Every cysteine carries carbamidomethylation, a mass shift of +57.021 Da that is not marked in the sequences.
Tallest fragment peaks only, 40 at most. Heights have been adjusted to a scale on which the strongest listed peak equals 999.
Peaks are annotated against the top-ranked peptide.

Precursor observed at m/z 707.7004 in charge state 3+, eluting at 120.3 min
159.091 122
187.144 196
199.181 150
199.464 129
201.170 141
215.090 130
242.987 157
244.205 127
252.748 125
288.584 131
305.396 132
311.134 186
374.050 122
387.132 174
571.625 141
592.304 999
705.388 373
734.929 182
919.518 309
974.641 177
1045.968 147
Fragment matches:
- 592.304: y6
- 705.388: y7 +L
- 919.518: y9 +TL
- 387.132: b4-H2O
Likeliest peptide: EGSMLLVEGNTATLLGTTSAR
How sure: 60%
Alternatives: none

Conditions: The material is from Sparus aurata. Experimental condition: material: liver; trial: overcrowding; time: 54 days. Peptides were generated by digestion with trypsin. Acquisition instrument: Q Exactive.